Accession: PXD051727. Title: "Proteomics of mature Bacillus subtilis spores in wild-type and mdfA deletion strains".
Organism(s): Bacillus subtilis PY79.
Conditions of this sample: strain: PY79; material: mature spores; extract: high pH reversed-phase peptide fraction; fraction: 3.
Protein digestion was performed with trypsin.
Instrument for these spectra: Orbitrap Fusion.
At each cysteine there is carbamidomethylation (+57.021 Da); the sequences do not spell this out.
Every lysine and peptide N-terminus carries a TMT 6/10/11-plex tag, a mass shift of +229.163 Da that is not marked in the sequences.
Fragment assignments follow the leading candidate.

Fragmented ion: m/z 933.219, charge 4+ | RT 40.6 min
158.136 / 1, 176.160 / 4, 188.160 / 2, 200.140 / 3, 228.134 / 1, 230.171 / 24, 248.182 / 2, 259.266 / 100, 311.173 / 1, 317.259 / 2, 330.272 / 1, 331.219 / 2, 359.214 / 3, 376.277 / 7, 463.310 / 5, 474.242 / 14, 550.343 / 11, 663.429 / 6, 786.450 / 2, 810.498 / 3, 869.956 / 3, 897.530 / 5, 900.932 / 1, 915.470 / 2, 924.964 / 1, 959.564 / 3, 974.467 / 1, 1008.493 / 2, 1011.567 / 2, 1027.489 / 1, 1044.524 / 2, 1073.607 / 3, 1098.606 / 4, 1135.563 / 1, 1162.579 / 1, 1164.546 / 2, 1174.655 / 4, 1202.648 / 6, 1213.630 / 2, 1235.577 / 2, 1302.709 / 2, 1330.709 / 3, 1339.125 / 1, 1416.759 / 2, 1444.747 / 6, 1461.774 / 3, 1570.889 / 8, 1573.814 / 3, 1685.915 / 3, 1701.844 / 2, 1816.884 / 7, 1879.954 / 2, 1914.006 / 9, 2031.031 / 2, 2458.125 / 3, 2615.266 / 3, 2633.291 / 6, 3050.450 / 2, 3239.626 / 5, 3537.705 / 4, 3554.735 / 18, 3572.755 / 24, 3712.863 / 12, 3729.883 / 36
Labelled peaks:
376.28,y1
463.31,y2
550.34,y3
663.43,y4
810.50,y5
897.53,y6
1011.57,y7
1098.61,y8
1213.63,y9
1570.89,y10
1685.92,y11
1914.01,y13
359.21,b1
474.24,b2
959.56,b4
1073.61,b5
1202.65,b6
1330.71,b7
1444.75,b8
1701.84,b10
1816.88,b11
3239.63,y22-NH3
2615.27,b16-NH3
3050.45,b20-NH3
331.22,a1
1174.66,a6
1302.71,a7
1416.76,a8
3729.88,precursor
230.17,whole tag
Sequence: EDQKNEQNQEDNNDKDSNSFISSK - confident, 99%
Mods: only the fixed ones; Calculated mass: 3728.8537 Da; Explained intensity: 47%; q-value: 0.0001; Taxon: Bacillus subtilis; Neutral mass: 3728.847 Da; Stretches of unproven order: Q3-K4, Q9-E10